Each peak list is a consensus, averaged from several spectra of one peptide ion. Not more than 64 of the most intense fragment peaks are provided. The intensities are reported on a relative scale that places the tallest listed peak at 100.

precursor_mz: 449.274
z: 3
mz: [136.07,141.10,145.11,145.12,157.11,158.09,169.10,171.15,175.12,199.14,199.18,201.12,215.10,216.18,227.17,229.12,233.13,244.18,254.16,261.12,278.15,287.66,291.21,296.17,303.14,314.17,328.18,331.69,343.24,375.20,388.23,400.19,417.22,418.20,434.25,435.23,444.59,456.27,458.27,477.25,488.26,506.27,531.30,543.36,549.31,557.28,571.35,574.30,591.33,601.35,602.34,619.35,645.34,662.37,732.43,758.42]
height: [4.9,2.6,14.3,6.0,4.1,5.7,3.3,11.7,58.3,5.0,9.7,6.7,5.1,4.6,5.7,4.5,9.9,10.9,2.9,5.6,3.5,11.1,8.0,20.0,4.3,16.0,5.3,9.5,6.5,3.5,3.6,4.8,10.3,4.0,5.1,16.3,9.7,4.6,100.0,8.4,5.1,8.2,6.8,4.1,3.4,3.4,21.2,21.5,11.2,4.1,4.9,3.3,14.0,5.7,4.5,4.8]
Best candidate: (+144.10)-VVDLLAPYRR
Assignment confidence: very strong
Formula: C59[13C]3H104N17[15N]O15
Monoisotopic mass: 1344.8000 Da
Protein match: ATP synthase subunit beta, chloroplastic (atpB, P19366)
Location: 155-164
Species: Arabidopsis thaliana
Ions assigned:
458.27  b3
175.12  y1
574.30  y4-NH3
571.35  b4
296.17  y4²⁺
145.11  cleaved tag
645.34  y5-NH3
591.33  y4
287.66  y4-NH3²⁺
244.18  b1
417.22  internal PYR
233.13  internal PY-CO
199.18  internal LL-CO
331.69  y5²⁺
477.25  y3-NH3
201.12  internal DL-CO
343.24  b2
227.17  internal LL
158.09  y1-NH3
662.37  y5
261.12  internal PY
328.18  internal VDL
215.10  internal VD
488.26  internal APYR
136.07  imm Y
758.42  y6-NH3
216.18  a1
229.12  internal DL
157.11  y1-H2O
543.36  a4
388.23  y6²⁺
169.10  internal AP
141.10  internal AP-CO

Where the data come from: Sample source (organism): Arabidopsis thaliana. The technique used to fragment the peptides was HCD.